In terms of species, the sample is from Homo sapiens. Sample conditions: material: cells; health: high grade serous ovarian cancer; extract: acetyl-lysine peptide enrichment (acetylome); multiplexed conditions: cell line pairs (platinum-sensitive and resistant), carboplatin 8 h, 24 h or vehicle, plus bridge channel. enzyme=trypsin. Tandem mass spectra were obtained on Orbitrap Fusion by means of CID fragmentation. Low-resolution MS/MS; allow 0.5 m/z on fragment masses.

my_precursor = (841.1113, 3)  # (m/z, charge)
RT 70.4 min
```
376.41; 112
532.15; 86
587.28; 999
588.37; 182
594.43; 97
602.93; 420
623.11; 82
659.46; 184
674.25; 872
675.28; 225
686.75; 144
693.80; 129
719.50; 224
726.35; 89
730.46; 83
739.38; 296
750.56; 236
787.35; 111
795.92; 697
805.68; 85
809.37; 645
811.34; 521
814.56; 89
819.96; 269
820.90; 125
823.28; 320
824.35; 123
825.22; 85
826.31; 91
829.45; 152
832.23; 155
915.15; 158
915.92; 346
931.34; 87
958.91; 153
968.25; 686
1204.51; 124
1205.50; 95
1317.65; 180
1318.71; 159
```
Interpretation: [TMT6plex]-ETVSEESNVLC[Carbamidomethyl]LSK[Acetyl]SPNK[TMT6plex]
ID confidence: 0.90
Runners-up: none
Modified residues: a TMT 6/10/11-plex tag on the N-terminus, carbamidomethylation on C11, acetylation on K14 and a TMT 6/10/11-plex tag on K18
Share of listed intensity explained: 63%
Backbone bonds with an ion: 7 of 17
Species: Homo sapiens
Neutral mass: 2520.312 Da
Order not shown by the fragments: E1-E6, S7-V9, L10-C11, S13-K14, P16-N17
Ion assignments: y3 at 587.28, y4 at 674.25, b12++ at 795.92, b15++ at 968.25, y12++ at 809.37, b9++ at 602.93, b14-H2O++ or b14-NH3++ at 915.92, b11++ at 739.38, y4 isotope at 675.28, y9++ or b10++ at 659.46, y3 isotope at 588.37, y9 or b10 at 1317.65, b15-H2O++ at 958.91, y8 or b9 at 1204.51, y1 at 376.41, y6 at 931.34, b11-H2O++ at 730.46